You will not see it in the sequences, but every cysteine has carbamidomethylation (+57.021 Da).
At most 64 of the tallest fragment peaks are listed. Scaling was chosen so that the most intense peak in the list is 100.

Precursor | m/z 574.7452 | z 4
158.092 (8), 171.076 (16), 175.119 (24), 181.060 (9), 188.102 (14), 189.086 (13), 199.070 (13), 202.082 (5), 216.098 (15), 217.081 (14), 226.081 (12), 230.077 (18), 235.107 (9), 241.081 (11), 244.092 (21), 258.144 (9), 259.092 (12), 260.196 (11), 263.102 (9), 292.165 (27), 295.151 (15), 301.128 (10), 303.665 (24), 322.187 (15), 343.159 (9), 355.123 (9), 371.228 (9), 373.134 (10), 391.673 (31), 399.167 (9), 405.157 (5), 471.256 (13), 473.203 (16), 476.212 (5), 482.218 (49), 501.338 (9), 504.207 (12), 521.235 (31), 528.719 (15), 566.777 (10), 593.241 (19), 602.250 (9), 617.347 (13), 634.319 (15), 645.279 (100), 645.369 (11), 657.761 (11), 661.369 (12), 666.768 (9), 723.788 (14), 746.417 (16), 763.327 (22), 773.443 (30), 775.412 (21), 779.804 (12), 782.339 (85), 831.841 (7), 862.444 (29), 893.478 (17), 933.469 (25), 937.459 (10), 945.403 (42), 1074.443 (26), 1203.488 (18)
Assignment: YKNN[Deamidated]ISENEEEYHYCFR [about even, 60%]; else YKN[Deamidated]NISENEEEYHYCFR [about even, 40%]
Positional isomers that this scan does not fully resolve.
Fragment ions under the best match: y1 175.119 | y2 322.187 | y3 482.218 | y4 645.279 | y5 782.339 | y5++ 391.673 | y6 945.403 | y6++ 473.203 | y7 1074.443 | y8 1203.488 | y8++ 602.250 | y9++ 666.768 | y10++ 723.788 | b2 292.165 | b4 521.235 | b5 634.319 | y1-NH3 158.092 | y7-H2O++ 528.719 | y8-H2O++ 593.241 | y9-H2O++ 657.761 | y11-NH3++ 779.804 | b4-NH3 504.207 | int. SE-CO 189.086 | int. SE-H2O 199.070 | int. NN[Deamidated]-CO 202.082 | int. EN-CO 216.098 | int. SE 217.081 | int. EN-H2O 226.081 | int. NN[Deamidated] 230.077 | int. EE-H2O 241.081 | int. EN 244.092 | int. EE 259.092 | int. YH 301.128 | int. NN[Deamidated]I 343.159 | int. ENE-H2O 355.123 | int. ENE 373.134 | int. KNN[Deamidated]I 471.256

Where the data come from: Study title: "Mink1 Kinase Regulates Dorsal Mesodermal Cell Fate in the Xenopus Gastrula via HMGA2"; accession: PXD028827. Material from Xenopus tropicalis was analysed. Sample conditions: material: whole embryo lysate, soluble fraction; genotype: mink1 crispant; treatment: Cas9 with mink1 sgRNA injection; time: stage 11.5. The instrument was LTQ Orbitrap Elite.